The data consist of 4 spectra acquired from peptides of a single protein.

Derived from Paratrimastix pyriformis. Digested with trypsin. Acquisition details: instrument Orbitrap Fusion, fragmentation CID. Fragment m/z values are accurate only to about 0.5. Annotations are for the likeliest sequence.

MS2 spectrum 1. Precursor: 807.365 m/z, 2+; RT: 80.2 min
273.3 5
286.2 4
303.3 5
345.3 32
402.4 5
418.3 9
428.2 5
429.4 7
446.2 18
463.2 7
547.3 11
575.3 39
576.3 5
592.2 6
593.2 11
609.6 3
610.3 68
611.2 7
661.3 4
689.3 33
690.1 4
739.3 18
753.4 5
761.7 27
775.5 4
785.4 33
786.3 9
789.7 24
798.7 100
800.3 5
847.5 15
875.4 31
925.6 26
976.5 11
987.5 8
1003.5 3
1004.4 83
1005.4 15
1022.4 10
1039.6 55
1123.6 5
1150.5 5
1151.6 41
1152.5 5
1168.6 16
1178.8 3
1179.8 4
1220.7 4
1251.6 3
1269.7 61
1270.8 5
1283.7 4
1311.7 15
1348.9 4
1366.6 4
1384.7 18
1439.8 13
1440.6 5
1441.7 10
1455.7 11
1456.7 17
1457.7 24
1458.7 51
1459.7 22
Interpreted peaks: y2 +QR 303.3, y3 +C(+57.02) 463.2, y4 +F 610.3, y5 +E 739.3, y6 +W 925.6, y7 +N 1039.6, y8 +E 1168.6, y9 +T 1269.7, b1 +(+229.16)-D 345.3, b2 +T 446.2, b3 +E 575.3, b4 +N 689.3, b5 +W 875.4, b6 +E 1004.4, b7 +F 1151.6, b8 +C(+57.02) 1311.7, b9 +Q 1439.8, y2-NH3 286.2, y4-H2O 592.2, y4-NH3 593.2, y7-NH3 1022.4, y8-H2O 1150.5, y9-H2O 1251.6, b2-H2O 428.2, b6-NH3 987.5, a2 418.3, a3 547.3, a4 661.3, a5 847.5, a6 976.5, a7 1123.6, a8 1283.7, parent-H2O^2+ 798.7, b3 iso1 576.3, y4 iso1 611.2, b4 iso1 690.1, b6 iso1 1005.4, b7 iso1 1152.5, y9 iso1 1270.8, b9 iso1 1440.6
Putative peptide: (+229.16)-DTENWEFC(+57.02)QR (99%)

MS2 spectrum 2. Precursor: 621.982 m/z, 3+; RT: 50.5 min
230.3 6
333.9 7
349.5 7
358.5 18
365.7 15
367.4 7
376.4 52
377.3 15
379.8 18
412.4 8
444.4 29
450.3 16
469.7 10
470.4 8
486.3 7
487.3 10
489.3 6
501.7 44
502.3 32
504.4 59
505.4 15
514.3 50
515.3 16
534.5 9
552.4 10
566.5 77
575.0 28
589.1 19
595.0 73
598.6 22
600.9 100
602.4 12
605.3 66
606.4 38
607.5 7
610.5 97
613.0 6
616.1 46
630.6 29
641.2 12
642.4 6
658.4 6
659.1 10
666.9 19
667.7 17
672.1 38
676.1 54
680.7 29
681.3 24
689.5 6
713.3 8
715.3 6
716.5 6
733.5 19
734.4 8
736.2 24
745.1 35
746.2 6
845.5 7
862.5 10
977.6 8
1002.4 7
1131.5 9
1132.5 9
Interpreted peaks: y1 +K(+229.16) 376.4, y2 +Q 504.4, y3 +T 605.3, y4 +Q 733.5, y4^2+ 367.4, y5 +E 862.5, y6 +D 977.6, y6^2+ 489.3, y9^2+ +PFE 676.1, b2 +(+229.16)-M(+15.99)H 514.3, b4^2+ +PF 379.8, b5^2+ +E 444.4, b6 +D 1002.4, b6^2+ 501.7, b7 +E 1131.5, b7^2+ 566.5, b8^2+ +Q 630.6, b9^2+ +T 680.7, b10^2+ +Q 745.1, y2-NH3 487.3, y4-NH3 716.5, y5-NH3 845.5, y9-H2O^2+ 666.9, parent-H2O^3+ 616.1, y1 iso1 377.3, y2 iso1 505.4, b2 iso1 515.3, y4 iso1 734.4
Putative peptide: (+229.16)-M(+15.99)HPFEDEQTQK(+229.16) (99%)

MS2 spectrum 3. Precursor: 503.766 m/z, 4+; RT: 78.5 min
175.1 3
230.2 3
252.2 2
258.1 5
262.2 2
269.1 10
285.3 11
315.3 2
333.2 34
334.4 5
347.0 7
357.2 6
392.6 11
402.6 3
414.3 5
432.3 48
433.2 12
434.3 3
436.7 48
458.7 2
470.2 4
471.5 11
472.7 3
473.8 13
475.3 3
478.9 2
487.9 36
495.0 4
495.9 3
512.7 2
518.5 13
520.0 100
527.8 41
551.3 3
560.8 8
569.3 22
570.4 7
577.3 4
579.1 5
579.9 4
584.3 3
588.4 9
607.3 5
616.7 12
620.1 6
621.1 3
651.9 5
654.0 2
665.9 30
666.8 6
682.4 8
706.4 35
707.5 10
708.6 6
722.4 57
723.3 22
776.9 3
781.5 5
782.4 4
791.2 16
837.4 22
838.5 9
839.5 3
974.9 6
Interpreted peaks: y1 +R 175.1, y2 +S 262.2, y3 +A 333.2, y4 +V 432.3, y5 +H 569.3, y5^2+ 285.3, y6 +I 682.4, y7 +V 781.5, y8^2+ +C(+57.02) 471.5, y9^2+ +P 520.0, y10^2+ +H 588.4, y10^3+ 392.6, y11^2+ +M 654.0, y11^3+ 436.7, b2 +(+229.16)-LA 414.3, b3 +Y 577.3, b4 +E 706.4, b5 +M 837.4, b6^2+ +H 487.9, b8^2+ +PC(+57.02) 616.7, b9^2+ +V 665.9, b10^2+ +I 722.4, y5-H2O 551.3, b11^2+ or y13-H2O^2+ 791.2, y4 iso1 433.2, y5 iso1 570.4, b4 iso1 707.5, b5 iso1 838.5
Putative peptide: (+229.16)-LAYEMHPC(+57.02)VIHVASR (99%)

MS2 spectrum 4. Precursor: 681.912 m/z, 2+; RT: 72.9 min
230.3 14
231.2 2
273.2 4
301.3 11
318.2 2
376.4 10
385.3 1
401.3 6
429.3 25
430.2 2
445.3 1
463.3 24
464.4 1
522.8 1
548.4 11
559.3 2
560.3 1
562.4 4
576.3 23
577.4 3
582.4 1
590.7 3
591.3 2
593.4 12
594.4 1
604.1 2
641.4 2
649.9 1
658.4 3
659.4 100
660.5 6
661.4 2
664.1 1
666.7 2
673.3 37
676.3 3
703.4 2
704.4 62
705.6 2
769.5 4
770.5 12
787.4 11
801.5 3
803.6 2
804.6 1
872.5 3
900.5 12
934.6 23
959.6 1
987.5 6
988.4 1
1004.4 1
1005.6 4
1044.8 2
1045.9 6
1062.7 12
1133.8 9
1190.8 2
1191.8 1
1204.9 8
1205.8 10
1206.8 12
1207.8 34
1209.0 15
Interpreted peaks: y1 +K(+229.16) 376.4, y2 +S 463.3, y3 +V 562.4, y4 +P 659.4, y5 +Q 787.4, y6 +F 934.6, y7 +Q 1062.7, b1 +(+229.16)-A 301.3, b2 +Q 429.3, b3 +F 576.3, b4 +Q 704.4, b5 +P 801.5, b6 +V 900.5, b7 +S 987.5, y5-H2O 769.5, y5-NH3 770.5, a1 273.2, a2 401.3, a3 548.4, a4 676.3, a6 872.5, parent-H2O^2+ 673.3, b2 iso1 430.2, y2 iso1 464.4, b3 iso1 577.4, y4 iso1 660.5, b7 iso1 988.4
Putative peptide: (+229.16)-AQFQPVSK(+229.16) (99%)

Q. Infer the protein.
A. Pyruvate:ferredoxin oxidoreductase (PAPYR_7937, A0ABQ8UEB4).

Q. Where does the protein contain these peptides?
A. LAYEMHPCVIHVASR (102-116), AQFQPVSK (697-704), MHPFEDEQTQK (814-824), DTENWEFCQR (825-834).

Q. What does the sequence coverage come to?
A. The protein has 1274 residues and they cover 44 of them (3%).